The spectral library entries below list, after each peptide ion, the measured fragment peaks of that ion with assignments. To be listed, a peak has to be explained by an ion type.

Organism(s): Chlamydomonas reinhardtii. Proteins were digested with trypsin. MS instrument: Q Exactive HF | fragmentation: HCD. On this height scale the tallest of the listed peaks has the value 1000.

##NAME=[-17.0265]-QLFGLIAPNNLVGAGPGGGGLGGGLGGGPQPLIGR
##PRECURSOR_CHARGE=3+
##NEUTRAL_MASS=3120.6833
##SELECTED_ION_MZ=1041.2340
169.097 [86] internal AP
175.119 [202] y1
232.140 [412] y2
345.224 [81] y3
372.190 [413] b3
429.212 [1000] b4
439.229 [210] internal PNNL
514.302 [304] a5
538.294 [107] internal PNNLV
542.296 [708] b5
555.361 [349] y5
655.381 [205] b6
780.476 [143] y7
837.467 [239] y20++
865.957 [94] y21++
894.522 [370] y9
951.532 [424] y10
1121.621 [97] y12
1178.664 [112] y13
1198.628 [79] y28++
1235.686 [318] y14
1405.766 [85] y16
1462.790 [93] y17
1585.808 [87] b17-NH3
1673.898 [202] y20
1730.940 [279] y21
1801.942 [71] y22
1858.993 [379] y23
1958.025 [94] y24
Confidence: almost certain